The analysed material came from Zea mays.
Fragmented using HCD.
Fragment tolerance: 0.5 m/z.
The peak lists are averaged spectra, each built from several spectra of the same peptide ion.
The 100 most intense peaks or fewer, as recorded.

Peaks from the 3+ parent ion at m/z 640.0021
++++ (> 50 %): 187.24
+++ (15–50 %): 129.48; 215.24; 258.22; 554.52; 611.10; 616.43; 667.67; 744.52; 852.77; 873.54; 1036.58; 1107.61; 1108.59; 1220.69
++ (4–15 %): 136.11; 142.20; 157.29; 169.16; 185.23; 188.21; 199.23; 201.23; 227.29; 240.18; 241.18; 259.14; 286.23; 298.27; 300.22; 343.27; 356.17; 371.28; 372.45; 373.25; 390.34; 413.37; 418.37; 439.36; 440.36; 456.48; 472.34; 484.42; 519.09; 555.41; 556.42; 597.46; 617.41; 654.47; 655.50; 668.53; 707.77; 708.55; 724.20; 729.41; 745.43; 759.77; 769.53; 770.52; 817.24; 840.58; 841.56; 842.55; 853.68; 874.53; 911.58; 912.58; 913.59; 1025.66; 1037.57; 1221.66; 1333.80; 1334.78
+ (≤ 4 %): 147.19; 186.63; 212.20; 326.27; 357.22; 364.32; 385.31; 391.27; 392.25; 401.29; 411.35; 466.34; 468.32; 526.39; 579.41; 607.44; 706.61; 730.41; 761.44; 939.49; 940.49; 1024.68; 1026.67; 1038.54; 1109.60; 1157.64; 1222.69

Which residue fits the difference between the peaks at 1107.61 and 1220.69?
The interval measures 113.08 and matches leucine or isoleucine (L/I), residue mass 113.08.

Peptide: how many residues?
It has 18 residues.

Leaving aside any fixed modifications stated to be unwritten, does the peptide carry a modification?
Nope.

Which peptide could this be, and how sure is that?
{"DVADALLLAYEKPEASGR": "99%"}

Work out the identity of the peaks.
y4 at 390.34 | y6 at 616.43 | y7 at 744.52 | y8 at 873.54 | y9 at 1036.58 | y9(2+) at 519.09 | y10 at 1107.61 | y10(2+) at 554.52 | y11 at 1220.69 | y11(2+) at 611.10 | y12 at 1333.80 | y12(2+) at 667.67 | y13(2+) at 724.20 | y14(2+) at 759.77 | y15(2+) at 817.24 | y16(2+) at 852.77 | b3 at 286.23 | b4 at 401.29 | b5 at 472.34 | a2 at 187.24 | a3 at 258.22 | b2 or y2-NH3 at 215.24 | Imm-Y at 136.11 | y4 M+1 at 391.27 | y6 M+1 at 617.41 | y7 M+1 at 745.43 | y8 M+1 at 874.53 | y9 M+1 at 1037.57 | y10 M+1 at 1108.59 | y11 M+1 at 1221.66 | y12 M+1 at 1334.78